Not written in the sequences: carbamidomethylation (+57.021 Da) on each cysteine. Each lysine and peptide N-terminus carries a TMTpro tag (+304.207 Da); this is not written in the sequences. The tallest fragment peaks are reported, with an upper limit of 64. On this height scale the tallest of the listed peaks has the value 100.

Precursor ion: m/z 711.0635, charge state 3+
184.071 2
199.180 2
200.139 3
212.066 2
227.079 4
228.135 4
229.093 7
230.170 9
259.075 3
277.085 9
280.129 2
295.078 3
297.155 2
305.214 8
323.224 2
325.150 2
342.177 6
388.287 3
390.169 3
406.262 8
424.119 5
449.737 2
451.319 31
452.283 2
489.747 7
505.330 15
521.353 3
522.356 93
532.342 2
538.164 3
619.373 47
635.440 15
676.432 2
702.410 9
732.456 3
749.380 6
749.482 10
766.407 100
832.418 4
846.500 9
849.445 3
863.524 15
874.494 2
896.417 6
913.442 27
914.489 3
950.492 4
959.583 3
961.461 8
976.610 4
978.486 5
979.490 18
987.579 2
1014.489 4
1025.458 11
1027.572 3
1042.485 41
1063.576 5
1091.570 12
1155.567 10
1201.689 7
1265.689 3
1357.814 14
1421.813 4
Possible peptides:
#1 TVNM[Oxidation]M[Oxidation]ELINNIAK (0.99)
Elemental formula: C79[13C]14H161N19[15N]4O28S2
Calculated monoisotopic mass: 2130.1674 Da
Explained intensity: 81%
Backbone bonds with an ion: 12 of 12
Explained peaks: internal IN-CO 200.139; internal IN 228.135; internal NN 229.093; internal M[Oxidation]E-H2O 259.075; internal M[Oxidation]E 277.085; internal M[Oxidation]M[Oxidation] 295.078; whole tag 305.214; internal INN 342.177; internal M[Oxidation]EL 390.169; b1 406.262; internal M[Oxidation]M[Oxidation]E 424.119; y1 451.319; b2 505.330; y2 522.356; internal NM[Oxidation]M[Oxidation]E 538.164; b3 619.373; y3 635.440; b4-CH4SO 702.410; y4-NH3 732.456; b4-NH3 749.380; y4 749.482; b4 766.407; y5-NH3 846.500; b5-CH4SO 849.445; y5 863.524; b5-NH3 896.417; b5 913.442; y6-NH3 959.583; y6 976.610; b6-CH4SO 978.486; a6 1014.489; b6-NH3 1025.458; b6 1042.485; b7-CH4SO 1091.570; b7 1155.567

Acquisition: Protein digestion was performed with trypsin. Which instrument? Orbitrap Exploris 480. Fragment peaks have been charge-reduced to 1+ wherever their charge could be determined.